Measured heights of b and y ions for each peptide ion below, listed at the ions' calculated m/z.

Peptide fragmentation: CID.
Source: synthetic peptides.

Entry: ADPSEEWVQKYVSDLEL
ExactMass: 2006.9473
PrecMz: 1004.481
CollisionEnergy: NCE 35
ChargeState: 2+
mz: [374.23, 500.20, 576.29, 629.24, 667.31, 675.36, 716.84, 754.89, 815.32, 817.87, 838.42, 862.92, 874.41, 911.45, 914.39, 938.93, 966.51, 968.96, 1042.45, 1094.57, 1170.54, 1193.64, 1333.61, 1379.72, 1432.67, 1508.76, 1519.71, 1634.73, 1747.82]
int: [1, 1, 7, 6, 2, 2, 5, 2, 10, 28, 6, 1, 47, 33, 19, 100, 10, 5, 12, 7, 5, 5, 11, 5, 41, 1, 6, 6, 4]
assignment: ["y3", "b5", "y5", "b6", "b11(2+)", "y6", "b12(2+)", "y12(2+)", "b7", "b14(2+)", "y7", "y14(2+)", "b15(2+)", "y15(2+)", "b8", "b16(2+)", "y8", "y16(2+)", "b9", "y9", "b10", "y10", "b11", "y11", "b12", "y12", "b13", "b14", "b15"]

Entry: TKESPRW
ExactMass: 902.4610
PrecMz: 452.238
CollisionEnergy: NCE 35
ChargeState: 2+
mz: [205.10, 230.15, 272.14, 350.19, 359.19, 361.20, 401.71, 446.22, 458.25, 545.28, 674.33, 699.38]
int: [2, 27, 3, 11, 26, 2, 16, 26, 28, 36, 100, 2]
assignment: ["y1", "b2", "b5(2+)", "b6(2+)", "b3", "y2", "y6(2+)", "b4", "y3", "y4", "y5", "b6"]

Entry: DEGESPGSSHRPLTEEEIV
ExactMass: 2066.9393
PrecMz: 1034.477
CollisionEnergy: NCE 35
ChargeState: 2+
mz: [489.26, 518.17, 570.24, 675.31, 725.83, 759.28, 775.89, 790.35, 819.41, 832.43, 846.31, 854.87, 883.93, 912.44, 919.40, 929.48, 975.94, 976.96, 983.37, 1085.58, 1139.47, 1222.64, 1309.67, 1349.61, 1396.71, 1450.66, 1453.73, 1550.78, 1579.70, 1637.81]
int: [1, 2, 1, 1, 3, 2, 22, 7, 19, 1, 5, 18, 2, 20, 95, 14, 100, 25, 7, 11, 28, 7, 6, 6, 2, 2, 2, 11, 2, 2]
assignment: ["y4", "b5", "b11(2+)", "b13(2+)", "b14(2+)", "b8", "y14(2+)", "b15(2+)", "y15(2+)", "y7", "b9", "b16(2+)", "y16(2+)", "y17(2+)", "b17(2+)", "y8", "b18(2+)", "y18(2+)", "b10", "y9", "b11", "y10", "y11", "b13", "y12", "b14", "y13", "y14", "b15", "y15"]

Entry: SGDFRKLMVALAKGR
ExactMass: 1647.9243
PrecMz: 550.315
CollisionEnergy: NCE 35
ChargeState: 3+
mz: [175.12, 232.14, 260.09, 272.68, 308.20, 357.73, 360.24, 402.72, 407.16, 423.25, 431.27, 468.24, 479.80, 517.78, 543.84, 544.36, 563.26, 609.84, 615.39, 621.90, 645.36, 691.35, 695.43, 709.40, 714.46, 737.91, 752.94, 781.45, 804.44, 845.50, 935.48, 1034.55, 1105.58]
int: [6, 10, 8, 12, 14, 14, 32, 16, 6, 12, 84, 20, 30, 38, 2, 46, 10, 10, 100, 36, 16, 14, 24, 6, 36, 2, 6, 2, 10, 10, 8, 6, 4]
assignment: ["y1", "y2", "b3", "y5(2+)", "y6(2+)", "y7(2+)", "y3", "b7(2+)", "b4", "y8(2+)", "y4", "b8(2+)", "y9(2+)", "b9(2+)", "y10(2+)", "y5", "b5", "b11(2+)", "y6", "y11(2+)", "b12(2+)", "b6", "y12(2+)", "b13(2+)", "y7", "b14(2+)", "y13(2+)", "y14(2+)", "b7", "y8", "b8", "b9", "b10"]

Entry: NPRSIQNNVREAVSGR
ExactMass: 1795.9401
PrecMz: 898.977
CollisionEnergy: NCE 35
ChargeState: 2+
mz: [489.28, 618.32, 654.84, 715.38, 739.89, 783.41, 793.43, 810.42, 811.92, 841.96, 873.49, 924.46, 987.53, 1179.63, 1622.84]
int: [11, 5, 5, 11, 3, 3, 18, 8, 100, 8, 11, 5, 3, 13, 3]
assignment: ["y5", "y6", "b11(2+)", "y13(2+)", "b13(2+)", "b14(2+)", "y14(2+)", "b7", "b15(2+)", "y15(2+)", "y8", "b8", "y9", "b10", "b15"]

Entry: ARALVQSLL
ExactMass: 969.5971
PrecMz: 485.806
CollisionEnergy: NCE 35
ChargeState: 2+
mz: [228.15, 245.19, 332.22, 363.72, 412.27, 420.26, 460.28, 511.34, 559.34, 639.39, 726.43, 839.51]
int: [2, 3, 4, 5, 28, 100, 7, 8, 2, 10, 7, 12]
assignment: ["b2", "y2", "y3", "b7(2+)", "b4", "b8(2+)", "y4", "b5", "y5", "b6", "b7", "b8"]

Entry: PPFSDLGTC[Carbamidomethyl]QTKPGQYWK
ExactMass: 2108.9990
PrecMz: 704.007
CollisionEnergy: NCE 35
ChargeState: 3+
mz: [333.19, 341.17, 342.18, 389.70, 429.21, 453.75, 496.26, 504.27, 544.24, 568.30, 624.31, 648.31, 657.32, 666.82, 681.34, 698.84, 714.35, 715.34, 727.35, 743.85, 778.39, 783.89, 807.88, 815.39, 841.40, 884.92, 889.41, 906.48, 958.45, 975.42, 982.45, 1007.53, 1103.48, 1135.59, 1204.53, 1332.63]
int: [7, 1, 4, 3, 5, 3, 8, 2, 18, 4, 3, 11, 15, 1, 15, 2, 4, 3, 15, 2, 100, 44, 7, 12, 11, 37, 14, 10, 16, 8, 10, 70, 9, 2, 11, 3]
assignment: ["y2", "y5(2+)", "b3", "y6(2+)", "b4", "y7(2+)", "y3", "y8(2+)", "b5", "y9(2+)", "y4", "y10(2+)", "b6", "b12(2+)", "y5", "y11(2+)", "b7", "b13(2+)", "y12(2+)", "b14(2+)", "y6", "y13(2+)", "b15(2+)", "b8", "y14(2+)", "y15(2+)", "b16(2+)", "y7", "y16(2+)", "b9", "b17(2+)", "y8", "b10", "y9", "b11", "b12"]

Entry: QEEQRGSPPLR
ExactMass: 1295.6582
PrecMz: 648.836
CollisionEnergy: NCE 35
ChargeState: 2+
mz: [455.76, 482.31, 520.29, 584.81, 626.36, 815.36, 1122.55]
int: [100, 40, 47, 13, 33, 20, 20]
assignment: ["y8(2+)", "y4", "y9(2+)", "y10(2+)", "y6", "b7", "b10"]

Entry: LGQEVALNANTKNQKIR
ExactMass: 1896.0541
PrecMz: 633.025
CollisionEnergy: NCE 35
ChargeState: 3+
mz: [299.17, 416.30, 428.21, 444.27, 501.30, 527.28, 536.81, 593.84, 598.32, 650.38, 658.40, 677.36, 685.90, 711.40, 735.43, 799.95, 861.98, 863.98, 892.49]
int: [10, 1, 8, 1, 4, 11, 8, 22, 7, 32, 4, 10, 100, 3, 75, 74, 5, 15, 66]
assignment: ["b3", "y3", "b4", "y7(2+)", "y8(2+)", "b5", "y9(2+)", "y10(2+)", "b6", "y11(2+)", "y5", "b13(2+)", "y12(2+)", "b7", "y13(2+)", "y14(2+)", "b16(2+)", "y15(2+)", "y16(2+)"]

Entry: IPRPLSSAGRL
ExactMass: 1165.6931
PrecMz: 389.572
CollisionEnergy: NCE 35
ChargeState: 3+
mz: [132.10, 173.12, 208.63, 211.14, 232.65, 252.15, 289.19, 295.67, 332.71, 345.22, 352.21, 367.25, 376.23, 411.75, 416.26, 478.79, 503.29, 518.31, 527.31, 577.38, 590.33, 664.41, 751.45]
int: [2, 2, 1, 3, 2, 6, 3, 3, 16, 17, 23, 11, 5, 5, 12, 14, 8, 14, 100, 4, 4, 5, 1]
assignment: ["y1", "y3(2+)", "y4(2+)", "b2", "b4(2+)", "y5(2+)", "b5(2+)", "y6(2+)", "b6(2+)", "y3", "y7(2+)", "b3", "b7(2+)", "b8(2+)", "y4", "y9(2+)", "y5", "b10(2+)", "y10(2+)", "b5", "y6", "b6", "b7"]

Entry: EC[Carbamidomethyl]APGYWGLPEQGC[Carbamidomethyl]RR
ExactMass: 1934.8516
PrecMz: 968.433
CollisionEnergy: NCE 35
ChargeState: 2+
mz: [629.81, 676.33, 711.34, 788.38, 823.90, 864.33, 902.43, 903.91, 921.36, 1034.44, 1072.53, 1260.54, 1761.75]
int: [9, 15, 6, 53, 29, 6, 12, 100, 6, 12, 6, 6, 9]
assignment: ["y10(2+)", "y5", "y11(2+)", "y13(2+)", "y14(2+)", "b7", "y7", "y15(2+)", "b8", "b9", "y9", "b11", "b15"]

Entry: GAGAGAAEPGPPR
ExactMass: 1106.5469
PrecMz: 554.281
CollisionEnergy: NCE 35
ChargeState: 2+
mz: [186.09, 257.12, 314.15, 369.22, 385.18, 426.25, 456.22, 461.74, 490.25, 523.30, 525.77, 585.26, 652.34, 682.32, 723.38, 739.34, 794.42, 851.44]
int: [1, 7, 5, 7, 10, 4, 10, 5, 16, 100, 1, 38, 36, 2, 49, 5, 12, 30]
assignment: ["b3", "b4", "b5", "y3", "b6", "y4", "b7", "y10(2+)", "y11(2+)", "y5", "y12(2+)", "b8", "y6", "b9", "y7", "b10", "y8", "y9"]